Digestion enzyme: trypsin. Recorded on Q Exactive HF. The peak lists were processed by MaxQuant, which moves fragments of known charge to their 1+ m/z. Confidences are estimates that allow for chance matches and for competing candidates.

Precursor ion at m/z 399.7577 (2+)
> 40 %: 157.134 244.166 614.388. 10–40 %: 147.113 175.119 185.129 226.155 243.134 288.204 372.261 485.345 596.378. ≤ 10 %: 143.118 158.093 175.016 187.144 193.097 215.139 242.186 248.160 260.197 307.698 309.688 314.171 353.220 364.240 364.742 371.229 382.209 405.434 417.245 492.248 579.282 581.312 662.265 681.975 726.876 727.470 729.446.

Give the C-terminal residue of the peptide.
Lysine (K).

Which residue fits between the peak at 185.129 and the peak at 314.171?
Difference 129.042, in line with glutamate (E) (residue mass 129.043).

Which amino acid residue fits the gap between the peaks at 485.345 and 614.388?
The distance between the peaks is 129.043, which fits the residue mass of glutamate (E), 129.043.

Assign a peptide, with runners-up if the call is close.
ALELKPK
Estimated confidence: 99%

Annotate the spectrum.
147.11 y_1+, 244.17 y_2+, 372.26 y_3+, 485.35 y_4+, 614.39 y_5+, 307.70 y_5++, 727.47 y_6+, 364.24 y_6++, 185.13 b_2+, 314.17 b_3+, 226.16 y_2-H2O+, 596.38 y_5-H2O+, 157.13 a_2+, 215.14 int LE-CO, 242.19 int LK, 243.13 int LE, 353.22 int ELK-H2O, 371.23 int ELK

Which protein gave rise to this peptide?
Protein TANC1 (Tanc1, Q0VGY8), residues 1359 to 1365 (shared; other genes: 1).

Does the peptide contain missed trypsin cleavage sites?
There are none.

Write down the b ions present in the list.
b2 and b3.